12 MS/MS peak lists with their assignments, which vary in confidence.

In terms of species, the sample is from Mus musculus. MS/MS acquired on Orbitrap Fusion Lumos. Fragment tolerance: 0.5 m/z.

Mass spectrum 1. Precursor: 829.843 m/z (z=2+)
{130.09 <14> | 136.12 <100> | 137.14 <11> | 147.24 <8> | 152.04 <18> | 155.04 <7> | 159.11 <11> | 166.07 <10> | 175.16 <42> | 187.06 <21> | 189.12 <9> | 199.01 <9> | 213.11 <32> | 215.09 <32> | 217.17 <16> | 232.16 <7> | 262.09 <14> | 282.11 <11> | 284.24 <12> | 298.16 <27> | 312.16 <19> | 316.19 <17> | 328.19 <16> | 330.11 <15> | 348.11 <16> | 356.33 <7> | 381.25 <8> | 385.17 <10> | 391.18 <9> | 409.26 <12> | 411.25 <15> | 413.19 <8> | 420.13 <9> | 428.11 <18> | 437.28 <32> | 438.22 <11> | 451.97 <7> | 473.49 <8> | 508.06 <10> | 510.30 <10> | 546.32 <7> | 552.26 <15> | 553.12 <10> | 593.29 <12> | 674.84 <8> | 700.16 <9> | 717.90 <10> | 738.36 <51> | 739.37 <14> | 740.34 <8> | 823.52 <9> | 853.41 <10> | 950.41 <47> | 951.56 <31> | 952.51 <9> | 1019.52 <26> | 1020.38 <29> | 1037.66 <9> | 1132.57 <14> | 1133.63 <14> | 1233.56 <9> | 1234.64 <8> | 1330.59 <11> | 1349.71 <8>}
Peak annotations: no assignments
Likeliest peptide: no confident match

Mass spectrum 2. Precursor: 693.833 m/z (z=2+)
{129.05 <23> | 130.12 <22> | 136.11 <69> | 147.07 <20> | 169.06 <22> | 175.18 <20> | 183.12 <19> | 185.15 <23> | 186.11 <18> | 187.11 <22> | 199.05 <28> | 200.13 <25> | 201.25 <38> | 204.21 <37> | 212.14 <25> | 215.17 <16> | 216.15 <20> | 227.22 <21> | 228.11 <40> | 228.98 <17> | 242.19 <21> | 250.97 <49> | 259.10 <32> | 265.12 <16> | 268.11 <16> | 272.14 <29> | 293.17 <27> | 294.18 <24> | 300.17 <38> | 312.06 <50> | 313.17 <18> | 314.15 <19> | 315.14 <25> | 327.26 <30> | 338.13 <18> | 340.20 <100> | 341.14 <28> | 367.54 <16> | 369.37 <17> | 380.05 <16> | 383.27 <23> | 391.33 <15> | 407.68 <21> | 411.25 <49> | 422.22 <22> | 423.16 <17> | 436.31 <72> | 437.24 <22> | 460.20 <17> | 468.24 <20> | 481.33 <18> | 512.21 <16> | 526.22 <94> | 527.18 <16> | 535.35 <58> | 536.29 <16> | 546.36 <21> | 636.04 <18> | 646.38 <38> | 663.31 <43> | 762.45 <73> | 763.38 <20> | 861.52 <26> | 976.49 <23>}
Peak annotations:
147.07,y1
204.21,y2
436.31,y4
535.35,y5
663.31,y6
762.45,y7
861.52,y8
976.49,y9
227.22,b2
340.20,b3
411.25,b4
526.22,b5
199.05,a2
383.27,a4
437.24,y4 isotope
527.18,b5 isotope
536.29,y5 isotope
763.38,y7 isotope
Likeliest peptide: [Gln->pyro-Glu]-QDLADVVQVCEGK (99%)
Theoretical neutral mass: 1385.6497 Da

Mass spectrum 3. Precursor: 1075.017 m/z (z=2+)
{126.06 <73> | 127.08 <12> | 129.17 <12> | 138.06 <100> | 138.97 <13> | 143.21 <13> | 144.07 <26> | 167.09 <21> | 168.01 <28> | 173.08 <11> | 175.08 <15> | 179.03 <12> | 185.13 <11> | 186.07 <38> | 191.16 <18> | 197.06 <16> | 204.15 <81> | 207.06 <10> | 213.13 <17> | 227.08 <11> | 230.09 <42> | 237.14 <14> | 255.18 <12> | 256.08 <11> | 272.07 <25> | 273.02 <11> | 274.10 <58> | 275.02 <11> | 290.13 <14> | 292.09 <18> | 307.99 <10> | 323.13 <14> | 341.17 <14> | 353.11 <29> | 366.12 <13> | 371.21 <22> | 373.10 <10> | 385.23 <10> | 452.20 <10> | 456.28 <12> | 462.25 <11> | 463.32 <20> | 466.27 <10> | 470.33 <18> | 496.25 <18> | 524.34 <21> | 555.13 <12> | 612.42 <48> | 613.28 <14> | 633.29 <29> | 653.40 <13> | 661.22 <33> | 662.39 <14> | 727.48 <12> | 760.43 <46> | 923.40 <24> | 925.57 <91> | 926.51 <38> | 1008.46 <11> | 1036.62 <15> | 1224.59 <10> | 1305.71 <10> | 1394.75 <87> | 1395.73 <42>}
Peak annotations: no assignments
Likeliest peptide: not identified

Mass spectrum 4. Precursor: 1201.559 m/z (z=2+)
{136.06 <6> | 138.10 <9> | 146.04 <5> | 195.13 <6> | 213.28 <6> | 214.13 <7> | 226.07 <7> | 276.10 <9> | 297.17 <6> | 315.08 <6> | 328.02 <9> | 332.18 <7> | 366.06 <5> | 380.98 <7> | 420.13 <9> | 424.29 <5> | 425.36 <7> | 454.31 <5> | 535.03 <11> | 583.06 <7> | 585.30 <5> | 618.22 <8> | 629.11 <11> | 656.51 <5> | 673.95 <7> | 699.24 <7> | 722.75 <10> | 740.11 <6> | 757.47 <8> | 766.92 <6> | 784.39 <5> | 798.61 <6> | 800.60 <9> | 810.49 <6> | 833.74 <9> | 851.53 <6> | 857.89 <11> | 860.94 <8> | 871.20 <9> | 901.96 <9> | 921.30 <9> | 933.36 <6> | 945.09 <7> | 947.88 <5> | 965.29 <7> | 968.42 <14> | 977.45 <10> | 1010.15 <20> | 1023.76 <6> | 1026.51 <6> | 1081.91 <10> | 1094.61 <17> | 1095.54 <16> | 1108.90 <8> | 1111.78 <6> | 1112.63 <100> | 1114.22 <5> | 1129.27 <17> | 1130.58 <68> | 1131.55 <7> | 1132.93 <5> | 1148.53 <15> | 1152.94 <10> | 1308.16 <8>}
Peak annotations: no assignments
Likeliest peptide: unassigned

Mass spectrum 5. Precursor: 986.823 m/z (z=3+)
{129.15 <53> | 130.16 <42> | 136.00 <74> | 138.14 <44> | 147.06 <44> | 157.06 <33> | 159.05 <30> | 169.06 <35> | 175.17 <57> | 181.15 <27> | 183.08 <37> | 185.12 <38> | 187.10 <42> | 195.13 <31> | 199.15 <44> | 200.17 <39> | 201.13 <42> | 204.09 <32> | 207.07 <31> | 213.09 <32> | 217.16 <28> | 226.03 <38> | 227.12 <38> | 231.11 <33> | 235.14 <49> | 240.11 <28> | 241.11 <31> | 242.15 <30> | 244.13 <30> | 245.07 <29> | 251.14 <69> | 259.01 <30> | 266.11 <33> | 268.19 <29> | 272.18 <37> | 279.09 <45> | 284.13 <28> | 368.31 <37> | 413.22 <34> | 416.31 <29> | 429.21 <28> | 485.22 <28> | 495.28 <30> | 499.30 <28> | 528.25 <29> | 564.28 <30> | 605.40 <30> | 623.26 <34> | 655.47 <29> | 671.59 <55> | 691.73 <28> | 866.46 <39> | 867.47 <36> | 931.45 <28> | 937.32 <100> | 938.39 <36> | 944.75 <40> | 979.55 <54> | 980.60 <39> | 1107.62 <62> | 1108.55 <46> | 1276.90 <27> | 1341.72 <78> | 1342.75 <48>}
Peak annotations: no assignments
Likeliest peptide: no confident match

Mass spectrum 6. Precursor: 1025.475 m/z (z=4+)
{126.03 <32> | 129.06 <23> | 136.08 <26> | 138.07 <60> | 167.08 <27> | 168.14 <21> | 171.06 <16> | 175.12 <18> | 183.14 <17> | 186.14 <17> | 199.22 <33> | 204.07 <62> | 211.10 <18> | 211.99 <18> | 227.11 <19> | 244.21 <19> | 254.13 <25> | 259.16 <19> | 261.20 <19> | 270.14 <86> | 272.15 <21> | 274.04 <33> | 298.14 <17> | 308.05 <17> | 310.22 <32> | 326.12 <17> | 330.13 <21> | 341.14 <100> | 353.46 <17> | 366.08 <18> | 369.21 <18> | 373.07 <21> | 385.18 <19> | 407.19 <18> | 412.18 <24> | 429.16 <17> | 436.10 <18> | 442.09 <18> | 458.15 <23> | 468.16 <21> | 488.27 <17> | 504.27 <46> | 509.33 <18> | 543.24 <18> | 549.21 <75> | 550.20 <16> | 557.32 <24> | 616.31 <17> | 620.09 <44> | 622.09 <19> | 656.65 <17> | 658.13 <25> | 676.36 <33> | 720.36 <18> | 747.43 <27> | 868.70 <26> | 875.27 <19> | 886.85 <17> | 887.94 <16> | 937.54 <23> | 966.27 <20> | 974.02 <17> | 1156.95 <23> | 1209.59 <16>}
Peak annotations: no assignments
Likeliest peptide: unassigned

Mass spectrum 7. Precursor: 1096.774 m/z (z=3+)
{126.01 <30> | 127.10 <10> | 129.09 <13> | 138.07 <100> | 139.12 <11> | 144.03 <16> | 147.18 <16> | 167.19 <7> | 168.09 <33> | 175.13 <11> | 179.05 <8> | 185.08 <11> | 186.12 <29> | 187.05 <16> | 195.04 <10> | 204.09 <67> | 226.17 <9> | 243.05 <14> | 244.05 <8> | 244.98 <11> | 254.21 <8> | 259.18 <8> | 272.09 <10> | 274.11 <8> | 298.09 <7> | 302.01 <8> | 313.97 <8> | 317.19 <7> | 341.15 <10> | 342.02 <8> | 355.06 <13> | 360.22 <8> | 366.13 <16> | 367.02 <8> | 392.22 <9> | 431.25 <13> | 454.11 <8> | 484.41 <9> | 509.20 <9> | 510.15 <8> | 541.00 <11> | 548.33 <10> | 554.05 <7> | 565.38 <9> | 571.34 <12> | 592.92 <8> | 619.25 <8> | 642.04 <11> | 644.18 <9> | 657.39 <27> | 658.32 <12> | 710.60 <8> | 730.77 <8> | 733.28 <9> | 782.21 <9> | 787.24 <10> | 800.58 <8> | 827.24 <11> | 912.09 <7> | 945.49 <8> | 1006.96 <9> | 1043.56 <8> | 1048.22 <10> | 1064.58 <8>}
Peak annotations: no assignments
Likeliest peptide: no peptide assigned

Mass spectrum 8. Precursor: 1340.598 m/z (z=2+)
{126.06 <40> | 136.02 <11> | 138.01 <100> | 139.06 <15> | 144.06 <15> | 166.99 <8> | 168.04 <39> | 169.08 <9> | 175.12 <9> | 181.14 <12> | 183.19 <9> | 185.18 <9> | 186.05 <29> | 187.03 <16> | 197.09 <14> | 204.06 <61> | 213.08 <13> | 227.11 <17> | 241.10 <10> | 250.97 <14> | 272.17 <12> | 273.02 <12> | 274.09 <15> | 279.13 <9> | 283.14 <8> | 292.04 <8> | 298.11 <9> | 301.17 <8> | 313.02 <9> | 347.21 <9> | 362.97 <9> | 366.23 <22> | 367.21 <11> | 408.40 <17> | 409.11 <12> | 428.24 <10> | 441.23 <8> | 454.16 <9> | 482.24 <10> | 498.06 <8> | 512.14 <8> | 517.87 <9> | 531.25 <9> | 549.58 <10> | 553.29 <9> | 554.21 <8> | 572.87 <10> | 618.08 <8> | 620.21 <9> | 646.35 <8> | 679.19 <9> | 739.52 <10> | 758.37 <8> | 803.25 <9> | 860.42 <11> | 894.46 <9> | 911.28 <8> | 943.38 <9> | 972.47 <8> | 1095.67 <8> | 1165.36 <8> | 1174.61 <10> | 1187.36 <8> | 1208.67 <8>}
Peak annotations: no assignments
Likeliest peptide: no reliable match

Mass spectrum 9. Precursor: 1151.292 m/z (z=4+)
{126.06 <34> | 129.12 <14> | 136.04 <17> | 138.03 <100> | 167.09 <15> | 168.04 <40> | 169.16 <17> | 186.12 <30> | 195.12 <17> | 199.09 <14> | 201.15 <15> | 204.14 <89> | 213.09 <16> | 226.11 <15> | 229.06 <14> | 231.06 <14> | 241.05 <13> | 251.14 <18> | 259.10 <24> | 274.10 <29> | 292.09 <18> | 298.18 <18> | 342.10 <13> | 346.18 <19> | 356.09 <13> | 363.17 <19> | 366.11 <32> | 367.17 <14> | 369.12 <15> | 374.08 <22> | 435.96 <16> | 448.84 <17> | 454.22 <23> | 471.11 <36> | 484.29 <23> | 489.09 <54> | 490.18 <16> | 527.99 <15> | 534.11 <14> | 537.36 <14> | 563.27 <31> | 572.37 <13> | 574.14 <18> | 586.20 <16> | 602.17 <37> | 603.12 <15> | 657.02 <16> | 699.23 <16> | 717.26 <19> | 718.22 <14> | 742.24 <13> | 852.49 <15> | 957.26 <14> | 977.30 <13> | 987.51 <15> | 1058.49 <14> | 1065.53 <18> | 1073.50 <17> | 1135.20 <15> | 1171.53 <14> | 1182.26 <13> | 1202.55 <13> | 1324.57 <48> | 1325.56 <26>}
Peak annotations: no assignments
Likeliest peptide: unidentified

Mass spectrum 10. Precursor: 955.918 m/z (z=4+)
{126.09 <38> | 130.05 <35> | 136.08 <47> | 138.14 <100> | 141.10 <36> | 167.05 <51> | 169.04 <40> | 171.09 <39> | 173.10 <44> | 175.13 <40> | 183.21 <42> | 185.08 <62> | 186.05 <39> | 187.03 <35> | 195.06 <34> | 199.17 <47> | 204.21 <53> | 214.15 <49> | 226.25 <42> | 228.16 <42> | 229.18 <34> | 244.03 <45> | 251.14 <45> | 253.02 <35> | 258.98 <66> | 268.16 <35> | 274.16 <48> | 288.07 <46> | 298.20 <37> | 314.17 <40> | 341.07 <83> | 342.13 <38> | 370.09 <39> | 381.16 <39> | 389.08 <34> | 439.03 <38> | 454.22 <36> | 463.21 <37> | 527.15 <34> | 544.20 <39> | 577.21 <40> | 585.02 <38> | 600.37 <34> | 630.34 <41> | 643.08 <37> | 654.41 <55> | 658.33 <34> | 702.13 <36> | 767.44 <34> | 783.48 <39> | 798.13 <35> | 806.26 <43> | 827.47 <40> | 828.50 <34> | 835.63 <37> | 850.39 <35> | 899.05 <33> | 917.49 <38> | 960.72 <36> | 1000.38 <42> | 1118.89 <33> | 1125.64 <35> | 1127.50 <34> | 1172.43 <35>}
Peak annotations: no assignments
Likeliest peptide: none found

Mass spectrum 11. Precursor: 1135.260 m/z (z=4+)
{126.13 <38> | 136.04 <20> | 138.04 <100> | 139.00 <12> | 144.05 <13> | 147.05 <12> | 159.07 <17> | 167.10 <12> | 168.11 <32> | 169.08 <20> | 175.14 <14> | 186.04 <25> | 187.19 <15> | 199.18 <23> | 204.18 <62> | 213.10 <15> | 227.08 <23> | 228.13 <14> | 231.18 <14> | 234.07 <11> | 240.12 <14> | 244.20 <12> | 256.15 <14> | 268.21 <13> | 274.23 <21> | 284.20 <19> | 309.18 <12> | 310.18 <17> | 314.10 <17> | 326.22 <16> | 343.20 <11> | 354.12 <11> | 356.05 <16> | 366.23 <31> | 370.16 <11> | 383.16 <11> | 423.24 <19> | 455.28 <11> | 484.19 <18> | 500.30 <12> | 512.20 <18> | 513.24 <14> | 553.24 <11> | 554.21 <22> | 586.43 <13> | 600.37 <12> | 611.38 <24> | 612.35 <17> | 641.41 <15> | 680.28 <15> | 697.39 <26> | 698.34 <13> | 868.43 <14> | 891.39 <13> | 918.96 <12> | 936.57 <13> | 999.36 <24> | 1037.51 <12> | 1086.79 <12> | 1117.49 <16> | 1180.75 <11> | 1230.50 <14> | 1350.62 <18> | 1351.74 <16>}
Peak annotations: no assignments
Likeliest peptide: none found

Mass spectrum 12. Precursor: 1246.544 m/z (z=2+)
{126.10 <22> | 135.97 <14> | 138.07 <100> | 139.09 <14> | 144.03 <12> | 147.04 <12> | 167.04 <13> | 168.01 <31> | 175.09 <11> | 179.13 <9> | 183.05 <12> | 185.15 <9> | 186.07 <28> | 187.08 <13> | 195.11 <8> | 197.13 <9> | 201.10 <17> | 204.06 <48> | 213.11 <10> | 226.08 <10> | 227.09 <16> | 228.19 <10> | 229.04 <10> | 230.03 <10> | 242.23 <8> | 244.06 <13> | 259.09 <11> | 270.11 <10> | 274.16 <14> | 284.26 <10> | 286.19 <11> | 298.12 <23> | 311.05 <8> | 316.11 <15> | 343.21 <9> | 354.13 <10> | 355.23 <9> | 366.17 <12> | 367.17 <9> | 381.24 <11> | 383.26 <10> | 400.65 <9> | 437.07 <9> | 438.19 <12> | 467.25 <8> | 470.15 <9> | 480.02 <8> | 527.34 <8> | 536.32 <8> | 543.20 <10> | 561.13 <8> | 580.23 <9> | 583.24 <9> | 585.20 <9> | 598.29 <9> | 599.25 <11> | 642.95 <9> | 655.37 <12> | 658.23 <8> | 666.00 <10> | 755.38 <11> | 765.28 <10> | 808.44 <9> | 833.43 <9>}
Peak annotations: no assignments
Likeliest peptide: not identified